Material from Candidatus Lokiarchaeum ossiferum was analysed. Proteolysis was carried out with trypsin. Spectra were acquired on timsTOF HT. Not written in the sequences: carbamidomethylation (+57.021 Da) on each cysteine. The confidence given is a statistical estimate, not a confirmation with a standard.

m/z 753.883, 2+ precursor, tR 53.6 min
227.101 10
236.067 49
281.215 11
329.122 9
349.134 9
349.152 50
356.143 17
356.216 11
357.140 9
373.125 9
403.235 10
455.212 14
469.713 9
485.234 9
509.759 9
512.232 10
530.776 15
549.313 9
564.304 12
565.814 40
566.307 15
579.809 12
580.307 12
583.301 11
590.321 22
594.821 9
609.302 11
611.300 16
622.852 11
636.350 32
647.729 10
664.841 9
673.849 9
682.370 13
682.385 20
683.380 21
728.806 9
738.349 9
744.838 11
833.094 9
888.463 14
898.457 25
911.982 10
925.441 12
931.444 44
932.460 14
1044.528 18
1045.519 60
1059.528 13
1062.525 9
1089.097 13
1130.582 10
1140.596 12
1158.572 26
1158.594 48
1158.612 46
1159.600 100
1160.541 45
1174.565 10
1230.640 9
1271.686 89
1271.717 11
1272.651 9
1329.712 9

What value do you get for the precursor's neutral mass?
1505.751 Da, found by subtracting 1.00728 from the m/z and multiplying the difference by 2.

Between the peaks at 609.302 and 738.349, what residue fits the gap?
gap=129.047; residue=glutamate (E); residue mass=129.043

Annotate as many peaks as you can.
y2 = 236.067, y3 = 349.152, internal PEE = 356.143, internal PEEV = 455.212, b10^2 = 579.809, b10^2 13C = 580.307, b5 = 583.301, y5 = 609.302, b11^2 = 636.350, b6 = 682.370, y6 = 738.349, b8 = 898.457, b9 = 1045.519, b10-H2O = 1140.596, b10 = 1158.612, b11 = 1271.686

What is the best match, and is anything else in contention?
1) VKPEEVSEFLLGC (near certain, 99%)

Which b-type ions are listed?
b5, b6, b8, b9, b10 and b11.

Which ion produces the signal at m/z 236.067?
At m/z 236.067 the ion is y2, which denotes the last 2 residues (GC), charge 1+.

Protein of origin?
3-ketoacyl-CoA thiolase (NEF87_001314, A0ABY6HRC0), residues 55 to 67.

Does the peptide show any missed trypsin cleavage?
No site was missed.